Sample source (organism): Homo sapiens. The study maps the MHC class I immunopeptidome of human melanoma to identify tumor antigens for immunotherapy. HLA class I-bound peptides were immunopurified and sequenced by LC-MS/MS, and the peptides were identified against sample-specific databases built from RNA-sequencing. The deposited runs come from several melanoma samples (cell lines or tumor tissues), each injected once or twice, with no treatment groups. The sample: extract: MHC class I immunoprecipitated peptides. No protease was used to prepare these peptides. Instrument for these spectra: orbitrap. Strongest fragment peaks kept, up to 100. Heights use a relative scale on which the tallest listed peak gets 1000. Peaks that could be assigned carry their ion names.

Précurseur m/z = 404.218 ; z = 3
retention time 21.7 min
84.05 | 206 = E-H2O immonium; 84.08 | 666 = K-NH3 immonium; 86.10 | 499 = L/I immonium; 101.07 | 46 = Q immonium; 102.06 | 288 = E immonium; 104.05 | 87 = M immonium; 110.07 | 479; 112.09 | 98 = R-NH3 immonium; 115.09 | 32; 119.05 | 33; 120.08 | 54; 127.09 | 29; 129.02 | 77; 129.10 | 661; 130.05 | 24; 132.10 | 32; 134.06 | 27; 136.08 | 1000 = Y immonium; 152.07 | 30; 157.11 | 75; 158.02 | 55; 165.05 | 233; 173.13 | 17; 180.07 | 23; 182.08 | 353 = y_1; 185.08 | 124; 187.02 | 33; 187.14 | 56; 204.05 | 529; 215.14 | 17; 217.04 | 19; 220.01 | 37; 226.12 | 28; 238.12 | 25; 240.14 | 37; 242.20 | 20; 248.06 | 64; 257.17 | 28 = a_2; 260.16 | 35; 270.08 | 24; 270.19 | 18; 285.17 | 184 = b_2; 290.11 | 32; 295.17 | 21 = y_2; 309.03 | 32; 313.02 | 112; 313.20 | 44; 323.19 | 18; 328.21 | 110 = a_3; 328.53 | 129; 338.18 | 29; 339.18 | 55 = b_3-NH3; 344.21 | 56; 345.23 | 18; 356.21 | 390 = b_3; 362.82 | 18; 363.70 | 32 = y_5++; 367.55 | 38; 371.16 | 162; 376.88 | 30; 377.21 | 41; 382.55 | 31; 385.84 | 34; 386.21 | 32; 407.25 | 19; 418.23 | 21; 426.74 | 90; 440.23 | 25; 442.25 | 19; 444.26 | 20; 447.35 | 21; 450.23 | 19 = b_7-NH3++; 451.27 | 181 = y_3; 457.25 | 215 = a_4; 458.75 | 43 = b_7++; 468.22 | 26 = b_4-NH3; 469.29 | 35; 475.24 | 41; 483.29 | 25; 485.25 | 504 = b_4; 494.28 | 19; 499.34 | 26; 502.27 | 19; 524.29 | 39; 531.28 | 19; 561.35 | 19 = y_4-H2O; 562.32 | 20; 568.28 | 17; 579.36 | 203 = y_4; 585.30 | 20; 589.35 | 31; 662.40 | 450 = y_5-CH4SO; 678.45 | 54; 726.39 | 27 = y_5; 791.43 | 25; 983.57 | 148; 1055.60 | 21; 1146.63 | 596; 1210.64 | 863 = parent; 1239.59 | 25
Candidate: RQAEM[Oxidation]KRLY
Reliability: 0.99
Modifications: oxidation on M5 | Molecular formula: C51H87N17O15S | Monoisotopic mass: 1209.6288 Da | Explained intensity: 56% | Bonds covered: 7 of 8 | From protein: Gem-associated protein 8 (GEMIN8, Q9NWZ8) | Taxon: Homo sapiens | Neutral mass: 1209.632 Da | Order not shown by the fragments: R1-Q2